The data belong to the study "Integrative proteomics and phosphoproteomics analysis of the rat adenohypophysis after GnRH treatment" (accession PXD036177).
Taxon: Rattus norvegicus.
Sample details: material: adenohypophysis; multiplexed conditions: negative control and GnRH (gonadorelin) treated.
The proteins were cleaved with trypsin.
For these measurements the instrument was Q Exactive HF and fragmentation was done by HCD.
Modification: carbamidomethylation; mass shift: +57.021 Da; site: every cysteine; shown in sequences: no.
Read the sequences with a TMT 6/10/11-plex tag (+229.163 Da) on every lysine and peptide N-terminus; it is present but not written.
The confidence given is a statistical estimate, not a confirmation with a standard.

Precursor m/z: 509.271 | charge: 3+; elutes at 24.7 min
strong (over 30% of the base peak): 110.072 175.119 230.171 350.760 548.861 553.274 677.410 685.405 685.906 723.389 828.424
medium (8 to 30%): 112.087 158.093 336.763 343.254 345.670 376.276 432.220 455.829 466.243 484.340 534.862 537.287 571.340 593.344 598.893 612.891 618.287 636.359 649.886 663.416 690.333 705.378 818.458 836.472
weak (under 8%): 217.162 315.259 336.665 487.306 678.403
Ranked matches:
1. GSYVSIHSSGFR, probability 99%
Modified residues: only the fixed ones | Molecular formula: C65[13C]4H105N18[15N]O20 | Calculated monoisotopic mass: 1524.7888 Da | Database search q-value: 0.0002 | Residues the ladder does not order: G1-Y3, S9-F11
Fragment matches:
110.072,immonium H
112.087,immonium R-NH3
158.093,y1-NH3+
175.119,y1+
230.171,tag ion
336.665,y6-H2O++
345.670,y6++
466.243,y4+
537.287,b3+
553.274,y5+
636.359,b4+
690.333,y6+
705.378,b5-H2O+
723.389,b5+
818.458,b6-H2O+
836.472,b6+